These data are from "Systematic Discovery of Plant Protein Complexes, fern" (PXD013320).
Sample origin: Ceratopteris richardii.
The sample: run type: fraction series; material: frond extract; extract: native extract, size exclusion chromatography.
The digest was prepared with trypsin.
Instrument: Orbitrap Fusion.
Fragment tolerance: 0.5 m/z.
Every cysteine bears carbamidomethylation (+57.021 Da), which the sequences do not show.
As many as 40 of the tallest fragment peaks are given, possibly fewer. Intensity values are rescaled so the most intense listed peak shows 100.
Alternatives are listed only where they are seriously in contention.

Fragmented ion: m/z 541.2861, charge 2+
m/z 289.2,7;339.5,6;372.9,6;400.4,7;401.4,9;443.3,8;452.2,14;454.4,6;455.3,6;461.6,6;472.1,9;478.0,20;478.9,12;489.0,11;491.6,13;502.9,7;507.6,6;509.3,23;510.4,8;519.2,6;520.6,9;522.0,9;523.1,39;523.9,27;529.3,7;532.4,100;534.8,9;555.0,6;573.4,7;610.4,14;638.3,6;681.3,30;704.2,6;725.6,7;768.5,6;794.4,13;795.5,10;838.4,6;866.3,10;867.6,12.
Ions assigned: {"452.2": "y4", "509.3": "y5 +G", "610.4": "y6 +T", "681.3": "y7 +A", "794.4": "y8 +L", "401.4": "b4", "472.1": "b5 +A", "573.4": "b6 +T", "489.0": "y10-H2O^2", "454.4": "b5-H2O", "532.4": "p-H2O^2", "510.4": "y5 iso1"}
Interpretation: STVLATGGYGR
Match confidence: 99%
Chemical formula: C46H76N14O16
Matched intensity: 47%
Backbone bonds with an ion: 5 of 10
Protein: Succinate dehydrogenase [ubiquinone] flavoprotein subunit, mitochondrial (KP509_28G019200, A0A8T2RCQ0)
Precursor neutral mass: 1080.558 Da
Order not shown by the fragments: S1-V3, G8-R11